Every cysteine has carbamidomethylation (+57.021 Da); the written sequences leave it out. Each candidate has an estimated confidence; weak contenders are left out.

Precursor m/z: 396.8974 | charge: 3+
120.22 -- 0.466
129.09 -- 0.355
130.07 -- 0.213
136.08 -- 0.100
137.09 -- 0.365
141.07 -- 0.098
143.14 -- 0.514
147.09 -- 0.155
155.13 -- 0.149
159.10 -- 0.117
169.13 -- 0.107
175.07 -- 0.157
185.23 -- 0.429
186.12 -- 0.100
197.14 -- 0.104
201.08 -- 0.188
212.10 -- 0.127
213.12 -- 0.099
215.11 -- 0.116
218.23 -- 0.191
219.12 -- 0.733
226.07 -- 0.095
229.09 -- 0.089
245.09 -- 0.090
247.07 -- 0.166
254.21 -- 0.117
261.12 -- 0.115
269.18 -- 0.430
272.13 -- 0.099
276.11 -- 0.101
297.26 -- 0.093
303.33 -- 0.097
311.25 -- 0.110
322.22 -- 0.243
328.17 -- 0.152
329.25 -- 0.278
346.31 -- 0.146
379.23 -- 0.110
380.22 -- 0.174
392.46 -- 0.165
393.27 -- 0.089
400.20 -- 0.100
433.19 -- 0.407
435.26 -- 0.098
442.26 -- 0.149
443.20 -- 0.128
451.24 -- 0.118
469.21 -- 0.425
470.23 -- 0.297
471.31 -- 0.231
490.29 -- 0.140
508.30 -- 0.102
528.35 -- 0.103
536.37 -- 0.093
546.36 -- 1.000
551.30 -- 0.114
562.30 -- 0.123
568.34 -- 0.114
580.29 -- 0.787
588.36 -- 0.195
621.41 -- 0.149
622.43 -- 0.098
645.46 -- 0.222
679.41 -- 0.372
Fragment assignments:
mz,ion
155.13,y1
212.10,y2
269.18,y3
469.21,y5
568.34,y6
379.23,b3
621.41,b5
311.25,b5 2+
137.09,y1-H2O
Best hit: LK(+8.01)ELEVAEGGK(+8.01)
Match probability: 0.99
Could also be: nothing close
Theoretical neutral mass: 1187.6733 Da; Intensity explained: 15%; Species: Homo sapiens

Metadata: The material is from Homo sapiens. Sample details: strain: HEK293 Flp-In T-REx; material: whole cell lysate; medium: SILAC DMEM high glucose with 10% dialyzed FBS; time: 72 h after siRNA transfection; silac mix: TRABD siRNA versus non-targeting siRNA. Proteolytic enzyme: trypsin. Run on Orbitrap Ascend, fragmented with HCD. Fragment m/z values are accurate only to about 0.5.